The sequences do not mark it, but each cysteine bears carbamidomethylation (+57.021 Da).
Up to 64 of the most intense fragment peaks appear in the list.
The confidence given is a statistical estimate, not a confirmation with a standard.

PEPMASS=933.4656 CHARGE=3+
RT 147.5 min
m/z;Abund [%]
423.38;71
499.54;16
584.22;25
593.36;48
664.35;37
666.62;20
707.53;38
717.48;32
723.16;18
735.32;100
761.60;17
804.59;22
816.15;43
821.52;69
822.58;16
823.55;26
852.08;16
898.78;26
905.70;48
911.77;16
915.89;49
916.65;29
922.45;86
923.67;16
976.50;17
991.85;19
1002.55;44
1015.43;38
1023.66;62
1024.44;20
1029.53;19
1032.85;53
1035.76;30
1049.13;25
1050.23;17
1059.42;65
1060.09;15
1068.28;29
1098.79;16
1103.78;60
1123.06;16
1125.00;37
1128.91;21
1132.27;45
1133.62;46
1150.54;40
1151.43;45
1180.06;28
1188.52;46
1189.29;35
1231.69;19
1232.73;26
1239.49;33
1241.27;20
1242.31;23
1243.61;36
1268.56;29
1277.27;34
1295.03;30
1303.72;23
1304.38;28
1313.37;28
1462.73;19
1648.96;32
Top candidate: FVASQMAPAVLDTMSVDLTNNGLTFR
How sure: 99%
Modifications: none
Formula: C122H196N32O39S2
Calculated monoisotopic mass: 2797.3779 Da
Precursor error: -1.0 ppm
Intensity explained: 52%
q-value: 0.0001
From protein: DNA topoisomerase 1 (topA, P39814)
Neutral mass: 2797.375 Da
Fragment ions:
- 423.38: y3
- 593.36: y5
- 707.53: y6
- 821.52: y7
- 922.45: y8
- 1035.76: y9
- 1150.54: y10
- 898.78: y16++
- 1032.85: y19++
- 1068.28: y20++
- 1133.62: y21++
- 1241.27: y23++
- 664.35: b6
- 735.32: b7
- 1002.55: b10
- 666.62: b13++
- 1462.73: b14
- 1648.96: b16
- 1103.78: b21++
- 1132.27: b22++
- 1188.52: b23++
- 1239.49: b24++
- 1231.69: y11-H2O
- 723.16: b14-H2O++
- 816.15: b16-H2O++
- 1123.06: b22-H2O++
- 1303.72: b25-H2O++ or a13
- 822.58: y7 isotope

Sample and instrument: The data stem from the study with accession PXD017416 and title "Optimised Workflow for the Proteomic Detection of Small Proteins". Origin (species): Bacillus subtilis subsp. subtilis str. 168. Sample conditions: strain: 168 trp+; material: cells; extract: trypsin digest; method: LTQ Orbitrap Elite, CID. Peptides were generated by digestion with trypsin. Fragmentation technique: CID. Fragment tolerance: 0.5 m/z.